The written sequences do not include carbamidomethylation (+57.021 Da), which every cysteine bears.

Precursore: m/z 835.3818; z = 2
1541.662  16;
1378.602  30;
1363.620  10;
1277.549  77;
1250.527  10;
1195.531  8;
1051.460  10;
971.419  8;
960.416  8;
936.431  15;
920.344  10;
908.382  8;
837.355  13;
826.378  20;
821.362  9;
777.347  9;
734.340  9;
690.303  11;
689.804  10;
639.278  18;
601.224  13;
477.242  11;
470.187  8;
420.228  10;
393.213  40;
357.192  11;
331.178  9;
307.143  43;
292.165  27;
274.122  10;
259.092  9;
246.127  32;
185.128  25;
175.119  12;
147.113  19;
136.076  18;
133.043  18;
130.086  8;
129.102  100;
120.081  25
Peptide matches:
1. KYTPEDVCEQICK, 99%
Molecular formula: C70H112N18O25S2
Monoisotopic mass: 1668.7487 Da
Mass error: +0.2 ppm
Share of listed intensity explained: 76%
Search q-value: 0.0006
Protein: Ribosomal protein S13 (GL50803_0016652, A8BE02)
Species: Giardia intestinalis
Observed mass: 1668.749 Da
Order not shown by the fragments: P4-E5, C8-Q10
Interpreted peaks: 129.102 y1-H2O, 130.086 y1-NH3, 133.043 imm. C(cam), 136.076 imm. Y, 147.113 y1, 246.127 int(IC-CO), 274.122 int(IC), 292.165 b2, 307.143 y2, 393.213 b3, 420.228 y3, 639.278 y10 2+, 689.804 y11 2+, 690.303 y11 2+ isotope, 734.340 b6, 826.378 precursor-H2O 2+, 837.355 y6, 936.431 y7, 1051.460 y8, 1250.527 b10, 1277.549 y10, 1363.620 b11, 1378.602 y11, 1541.662 y12

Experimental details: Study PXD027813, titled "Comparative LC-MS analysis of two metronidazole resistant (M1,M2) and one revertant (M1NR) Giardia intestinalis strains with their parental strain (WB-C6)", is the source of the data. The sample derives from Giardia lamblia ATCC 50803. Proteomic comparison of two UV-mutagenesis-derived, in vitro selected metronidazole-resistant Giardia intestinalis lines (M1, M2) and a spontaneous sensitive revertant (M1NR) with their parental line WB-C6, to find changes underlying metronidazole resistance. Four replicates per line were grown without metronidazole; M1 was also grown with 20 µM metronidazole. Sample conditions: material: trophozoite cells; medium: TYI-S-33; strain: WB-C6; genotype: parental, metronidazole sensitive. Protease for the digest: trypsin. Instrument: Q Exactive Plus; fragmentation: HCD.